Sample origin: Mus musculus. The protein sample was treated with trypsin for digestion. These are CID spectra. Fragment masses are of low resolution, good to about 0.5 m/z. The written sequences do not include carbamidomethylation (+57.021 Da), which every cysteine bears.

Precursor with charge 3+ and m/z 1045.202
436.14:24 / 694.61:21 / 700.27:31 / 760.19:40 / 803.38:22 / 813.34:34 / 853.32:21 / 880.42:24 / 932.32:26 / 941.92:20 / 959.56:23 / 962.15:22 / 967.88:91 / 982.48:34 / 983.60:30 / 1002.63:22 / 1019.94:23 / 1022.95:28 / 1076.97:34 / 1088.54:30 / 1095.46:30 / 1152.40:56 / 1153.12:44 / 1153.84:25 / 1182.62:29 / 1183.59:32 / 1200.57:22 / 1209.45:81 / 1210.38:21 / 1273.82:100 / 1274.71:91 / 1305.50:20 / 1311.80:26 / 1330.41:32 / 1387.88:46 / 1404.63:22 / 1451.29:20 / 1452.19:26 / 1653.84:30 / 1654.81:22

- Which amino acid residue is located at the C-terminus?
  That is lysine (K).

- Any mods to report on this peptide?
  Yes, the peptide is modified: a heavy SILAC label on K16 and a heavy SILAC label on K27.

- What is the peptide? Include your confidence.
  TMQNLEIELQSQLSMK[Label:13C(6)]ASLENNLEETK[Label:13C(6)]
P(correct): 0.99

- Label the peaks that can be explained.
  694.61 = y12++ | 700.27 = b6-NH3 | 760.19 = y13++ | 803.38 = y14++ | 813.34 = b7-NH3 | 853.32 = y7 | 959.56 = b8 | 967.88 = y17++ or y25+++ | 982.48 = y8 | 1019.94 = b18++ | 1022.95 = y18-H2O++ or y18-NH3++ | 1076.97 = b19++ | 1088.54 = y19++ | 1095.46 = y9 | 1152.40 = y20++ | 1182.62 = y10 | 1183.59 = b10-NH3 | 1200.57 = b10 | 1209.45 = y21++ | 1273.82 = y22++ | 1311.80 = b23++ | 1330.41 = y23++ | 1387.88 = y12 | 1451.29 = y25++

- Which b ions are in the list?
  b8, b10, b18, b19 and b23.

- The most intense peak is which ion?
  That peak, m/z 1273.82, is y22++: the last 22 residues (EIELQSQLSMKASLENNLEETK), charge 2+.